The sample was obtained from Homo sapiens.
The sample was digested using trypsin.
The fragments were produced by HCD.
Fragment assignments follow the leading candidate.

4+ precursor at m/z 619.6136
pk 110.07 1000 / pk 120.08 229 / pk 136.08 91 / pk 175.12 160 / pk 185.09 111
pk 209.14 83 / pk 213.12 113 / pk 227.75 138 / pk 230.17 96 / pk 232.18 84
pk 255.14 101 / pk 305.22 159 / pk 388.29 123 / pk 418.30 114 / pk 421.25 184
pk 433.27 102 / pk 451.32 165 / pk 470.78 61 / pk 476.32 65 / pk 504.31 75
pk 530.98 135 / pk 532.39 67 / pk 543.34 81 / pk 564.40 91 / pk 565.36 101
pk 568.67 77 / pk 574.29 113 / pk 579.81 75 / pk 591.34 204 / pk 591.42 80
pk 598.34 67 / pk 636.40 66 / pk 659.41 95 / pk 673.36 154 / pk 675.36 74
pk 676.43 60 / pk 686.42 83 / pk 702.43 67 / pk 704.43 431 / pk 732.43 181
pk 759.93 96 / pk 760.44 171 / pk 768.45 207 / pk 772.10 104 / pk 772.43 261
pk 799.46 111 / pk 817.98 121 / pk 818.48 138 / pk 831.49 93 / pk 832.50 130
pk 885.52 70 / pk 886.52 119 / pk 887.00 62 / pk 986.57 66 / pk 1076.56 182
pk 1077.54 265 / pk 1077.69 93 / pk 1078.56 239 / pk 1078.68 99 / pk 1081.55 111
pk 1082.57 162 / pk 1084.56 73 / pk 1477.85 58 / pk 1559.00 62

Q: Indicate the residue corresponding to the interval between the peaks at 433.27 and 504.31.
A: That is a gap of 71.04, so it matches alanine (A) (residue mass 71.04).

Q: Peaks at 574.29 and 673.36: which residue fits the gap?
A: Between the peaks lies a gap of 99.07, matching valine (V), for which the residue mass is 99.07.

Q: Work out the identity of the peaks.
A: 175.12: y1 | 574.29: y5 | 673.36: y6 | 772.43: y7 | 885.52: y8 | 659.41: y9²⁺ | 768.45: y10²⁺ | 817.98: y11²⁺ | 886.52: y12²⁺ | 986.57: y14²⁺ | 433.27: b1 | 504.31: b2 | 591.34: b3 | 704.43: b4 | 421.25: b5²⁺ | 470.78: b6²⁺ | 579.81: b7²⁺ | 530.98: b8³⁺ | 568.67: b9³⁺ | 255.14: y2-NH3 | 759.93: y10-NH3²⁺ | 686.42: b4-H2O | 476.32: a2 | 676.43: a4 | 110.07: Imm-H | 305.22: whole tag | 760.44: y10-NH3²⁺ iso1 | 818.48: y11²⁺ iso1

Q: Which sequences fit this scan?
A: [TMTpro]-QASLHVW[Dioxidation]K[TMTpro]IVVSNTPR
Reliability: strong, 90%

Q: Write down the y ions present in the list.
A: y1, y5, y6, y7, y8, y9, y10, y11, y12 and y14.

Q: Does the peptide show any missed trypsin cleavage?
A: Yes; the enzyme missed 1, after K8.